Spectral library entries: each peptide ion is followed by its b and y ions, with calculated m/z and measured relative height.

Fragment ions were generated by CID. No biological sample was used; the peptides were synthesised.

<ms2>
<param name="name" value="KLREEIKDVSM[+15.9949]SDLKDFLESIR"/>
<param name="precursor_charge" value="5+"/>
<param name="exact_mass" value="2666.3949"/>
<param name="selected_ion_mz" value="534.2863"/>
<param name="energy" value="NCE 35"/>
<peak_mz>175.119 176.448 188.121 219.462 242.186 252.642 257.157 264.169 288.203 309.184 328.690 336.522 338.198 371.221 374.217 375.235 382.719 385.232 398.287 440.232 449.243 449.279 490.582 504.278 504.280 506.793 516.596 519.592 527.330 552.615 554.291 556.327 560.822 596.989 599.843 617.362 618.335 633.656 656.373 661.851 671.350 684.354 716.877 735.369 757.379 764.430 769.457 774.390 778.885 794.074 809.413 828.419 830.932 831.768 847.107 879.457 885.933 894.980 897.552 952.493 1006.522 1007.552 1012.579 1082.570 1111.647 1120.636 1135.565 1147.091 1213.615 1235.663 1322.695</peak_mz>
<h>8 1 1 1 2 2 1 1 6 2 2 1 1 2 2 56 2 5 1 4 10 10 7 100 100 20 37 17 18 3 5 8 44 6 8 16 20 2 5 26 5 74 23 8 3 7 3 9 2 2 1 1 21 5 1 8 3 4 1 2 1 1 1 1 1 1 1 1 1 1 1</h>
<assignment>"y1" "b4+++" "y3++" "b5+++" "b2" "y4++" "b6+++" "b4++" "y2" "y5++" "b5++" "y8+++" "b8+++" "b9+++" "y9+++" "y3" "y6++" "b6++" "b3" "y7++" "b11+++" "b7++" "y12+++" "y4" "y8++" "b8++" "b13+++" "y13+++" "b4" "y14+++" "b14+++" "b9++" "y9++" "b15+++" "b10++" "y5" "y10++" "y16+++" "b5" "y11++" "y17+++" "b17+++" "b12++" "y12++" "y19+++" "y6" "b6" "b13++" "y13++" "b20+++" "y20+++" "y14++" "b14++" "b21+++" "y21+++" "y7" "y15++" "b15++" "b7" "b16++" "y17++" "y8" "b8" "b18++" "b9" "y9" "y19++" "b19++" "y20++" "y10" "y11"</assignment>
</ms2>

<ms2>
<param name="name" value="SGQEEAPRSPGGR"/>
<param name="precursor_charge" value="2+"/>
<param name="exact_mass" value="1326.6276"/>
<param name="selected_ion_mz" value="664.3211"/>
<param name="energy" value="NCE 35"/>
<peak_mz>232.140 273.119 289.162 315.178 363.704 386.215 399.222 402.162 428.201 463.744 471.717 473.247 520.244 528.265 531.205 548.755 592.294 602.242 620.805 629.348 699.294 726.401 797.438 855.396 926.480 942.428 1039.480 1055.523 1096.502 1153.523</peak_mz>
<h>1 6 2 2 13 31 100 7 3 65 2 39 2 6 8 2 12 8 9 2 3 12 8 21 3 25 8 1 3 18</h>
<assignment>"y2" "b3" "y3" "y6++" "y7++" "y4" "y8++" "b4" "b8++" "y9++" "b9++" "y5" "b10++" "y10++" "b5" "b11++" "y11++" "b6" "y12++" "y6" "b7" "y7" "y8" "b8" "y9" "b9" "b10" "y10" "b11" "b12"</assignment>
</ms2>

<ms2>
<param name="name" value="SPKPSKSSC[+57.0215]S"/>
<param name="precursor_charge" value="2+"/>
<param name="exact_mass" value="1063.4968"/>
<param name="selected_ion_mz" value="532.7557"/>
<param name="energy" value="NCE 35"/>
<peak_mz>185.092 249.140 266.081 313.187 328.139 353.113 356.703 400.219 410.240 440.713 480.234 489.240 497.272 568.240 625.367 655.272 712.399 752.324 799.431 880.419 959.461</peak_mz>
<h>5 1 4 15 1 1 1 3 2 100 36 20 5 3 6 4 2 82 3 7 1</h>
<assignment>"b2" "b5++" "y2" "b3" "y6++" "y3" "b7++" "b8++" "b4" "y8++" "b9++" "y9++" "b5" "y5" "b6" "y6" "b7" "y7" "b8" "y8" "b9"</assignment>
</ms2>

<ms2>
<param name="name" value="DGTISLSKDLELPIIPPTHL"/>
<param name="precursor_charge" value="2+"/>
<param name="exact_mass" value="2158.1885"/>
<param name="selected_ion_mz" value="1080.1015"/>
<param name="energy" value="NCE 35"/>
<peak_mz>370.208 387.187 467.261 474.219 564.314 565.334 580.296 587.304 621.876 674.336 677.398 679.390 743.437 786.953 790.482 798.448 802.430 843.495 846.975 887.535 895.501 917.457 943.554 946.025 994.077 1000.619 1014.554 1022.588 1030.542 1129.662 1159.584 1242.746 1272.668 1357.773 1369.721 1482.805 1485.868 1572.900 1595.889 1685.984 1692.942 1773.016 1789.995 1891.042</peak_mz>
<h>1 1 3 1 100 30 1 1 1 2 8 1 1 1 1 1 2 1 1 52 1 5 1 1 1 13 4 14 6 4 9 5 26 7 1 8 3 5 61 1 1 1 1 1</h>
<assignment>"y3" "b4" "y4" "b5" "y5" "y10++" "b11++" "b6" "y11++" "b7" "y6" "y12++" "y13++" "y14++" "y7" "b15++" "b8" "y15++" "b16++" "y8" "b17++" "b9" "y17++" "b18++" "y18++" "y9" "b19++" "y19++" "b10" "y10" "b11" "y11" "b12" "y12" "b13" "b14" "y13" "y14" "b15" "y15" "b16" "y16" "b17" "b18"</assignment>
</ms2>

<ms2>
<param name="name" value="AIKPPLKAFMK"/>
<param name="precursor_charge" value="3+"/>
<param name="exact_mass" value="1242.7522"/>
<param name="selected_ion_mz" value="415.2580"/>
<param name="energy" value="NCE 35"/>
<peak_mz>147.113 157.115 185.128 213.114 248.633 254.168 278.153 312.681 313.223 369.223 425.222 466.275 483.810 496.259 507.329 530.323 620.413 624.354 737.438 748.508 819.545 834.491 931.543 966.614</peak_mz>
<h>8 24 12 5 1 2 3 4 3 4 3 55 3 18 1 100 4 5 1 1 1 2 5 1</h>
<assignment>"y1" "b3++" "b2" "y3++" "y4++" "b5++" "y2" "y5++" "b3" "y6++" "y3" "y8++" "b9++" "y4" "b5" "y9++" "b6" "y5" "y6" "b7" "b8" "y7" "y8" "b9"</assignment>
</ms2>

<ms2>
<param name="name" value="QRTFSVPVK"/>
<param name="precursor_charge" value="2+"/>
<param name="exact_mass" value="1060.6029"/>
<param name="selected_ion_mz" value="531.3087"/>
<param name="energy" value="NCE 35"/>
<peak_mz>246.181 265.171 267.145 285.167 310.661 343.234 360.195 386.215 389.229 408.722 442.302 458.256 467.279 529.334 533.283 620.315 676.403 719.383 777.451 816.436 915.505 933.552</peak_mz>
<h>4 1 1 2 1 54 1 3 1 14 3 2 2 1 1 6 2 100 5 1 40 3</h>
<assignment>"y2" "y5++" "b4++" "b2" "b5++" "y3" "b6++" "b3" "y7++" "b7++" "y4" "b8++" "y8++" "y5" "b4" "b5" "y6" "b6" "y7" "b7" "b8" "y8"</assignment>
</ms2>

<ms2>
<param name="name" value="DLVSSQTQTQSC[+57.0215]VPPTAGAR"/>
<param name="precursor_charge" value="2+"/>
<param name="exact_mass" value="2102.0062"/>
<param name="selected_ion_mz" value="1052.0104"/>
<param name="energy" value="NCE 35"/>
<peak_mz>303.178 328.187 374.215 415.219 475.262 502.251 508.253 572.282 572.315 630.309 669.368 731.357 737.359 768.436 801.389 844.905 859.416 888.421 928.467 937.955 960.463 994.497 1015.499 1088.522 1143.557 1175.554 1244.605 1335.584 1372.664 1434.653 1473.711 1531.706 1601.770 1628.758 1688.802 1729.806 1775.834 1800.843 1857.865 1928.902</peak_mz>
<h>1 1 2 1 1 1 1 2 2 1 100 1 1 5 1 2 2 6 3 1 3 1 12 3 3 2 7 2 3 46 4 1 1 1 1 1 1 3 1 1</h>
<assignment>"y3" "b3" "y4" "b4" "y5" "b5" "y10++" "y11++" "y6" "b6" "y7" "b7" "y14++" "y8" "y15++" "y16++" "b8" "y17++" "y9" "y18++" "b9" "y19++" "y10" "b10" "y11" "b11" "y12" "b12" "y13" "b13" "y14" "b14" "y15" "b15" "y16" "b16" "y17" "b17" "b18" "b19"</assignment>
</ms2>

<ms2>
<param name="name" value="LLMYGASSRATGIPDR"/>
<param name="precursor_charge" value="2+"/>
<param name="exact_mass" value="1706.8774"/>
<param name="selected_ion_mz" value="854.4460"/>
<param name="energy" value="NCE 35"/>
<peak_mz>290.146 358.216 387.199 443.249 486.765 490.255 500.283 521.279 530.281 557.304 565.799 576.298 578.301 594.310 649.338 658.352 661.350 675.842 709.877 729.389 736.370 741.362 767.390 797.904 823.402 885.490 972.522 979.503 1050.540 1059.554 1130.591 1151.588 1187.613 1208.609 1321.693 1350.676 1533.773</peak_mz>
<h>1 3 17 3 2 2 4 4 1 10 2 2 1 5 4 18 4 4 4 17 3 7 5 11 39 4 2 10 6 7 1 7 1 9 59 1 100</h>
<assignment>"y2" "b3" "y3" "y8++" "y9++" "b9++" "y4" "b4" "y10++" "y5" "y11++" "b11++" "b5" "y12++" "b6" "y6" "b13++" "y13++" "b14++" "y7" "b7" "y14++" "b15++" "y15++" "b8" "y8" "y9" "b9" "b10" "y10" "y11" "b11" "y12" "b12" "b13" "y13" "b15"</assignment>
</ms2>

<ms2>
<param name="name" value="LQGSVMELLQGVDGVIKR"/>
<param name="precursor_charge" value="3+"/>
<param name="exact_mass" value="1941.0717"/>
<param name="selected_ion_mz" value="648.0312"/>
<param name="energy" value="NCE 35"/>
<peak_mz>242.150 258.187 286.698 299.171 303.214 344.211 386.203 393.745 416.298 422.256 485.272 486.285 515.366 542.827 572.388 599.369 616.312 663.891 687.415 729.411 745.355 778.945 786.483 822.461 843.505 850.972 858.439 884.487 915.001 971.523 971.563 1084.647 1099.582 1156.603 1197.731 1255.672 1326.774 1370.698 1427.720 1526.788 1639.872</peak_mz>
<h>5 1 3 1 1 1 1 1 1 1 1 1 1 1 4 2 1 2 1 8 1 3 1 5 1 100 1 1 6 1 1 1 1 1 1 1 1 1 1 1 1</h>
<assignment>"b2" "y4++" "y5++" "b3" "y2" "y6++" "b4" "y7++" "y3" "y8++" "b5" "y9++" "y4" "y10++" "y5" "y11++" "b6" "y12++" "y6" "y13++" "b7" "y14++" "y7" "y15++" "y8" "y16++" "b8" "b17++" "y17++" "b9" "y9" "y10" "b10" "b11" "y11" "b12" "y12" "b13" "b14" "b15" "b16"</assignment>
</ms2>

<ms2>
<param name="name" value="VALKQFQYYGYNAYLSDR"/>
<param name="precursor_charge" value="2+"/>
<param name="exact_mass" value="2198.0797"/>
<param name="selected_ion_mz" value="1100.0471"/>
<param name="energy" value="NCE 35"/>
<peak_mz>377.178 412.292 490.262 540.350 571.306 611.280 653.325 681.348 687.419 692.812 724.362 738.370 756.841 815.477 830.376 838.405 855.420 894.405 955.478 958.452 978.541 1001.469 1014.994 1058.490 1141.604 1198.625 1221.553 1361.689 1384.617 1475.732 1512.675 1546.769 1659.744 1709.832 1787.802 1822.916 1909.948 1915.897</peak_mz>
<h>8 4 15 20 2 1 21 2 13 1 15 2 2 19 8 31 1 1 3 62 36 22 21 100 27 6 85 15 69 5 41 6 59 7 33 8 1 2</h>
<assignment>"y3" "b4" "y4" "b5" "b9++" "y10++" "y5" "b11++" "b6" "y11++" "y6" "b12++" "y12++" "b7" "y13++" "y7" "b14++" "y14++" "b16++" "y15++" "b8" "y8" "y16++" "y9" "b9" "b10" "y10" "b11" "y11" "b12" "y12" "b13" "y13" "b14" "y14" "b15" "b16" "y15"</assignment>
</ms2>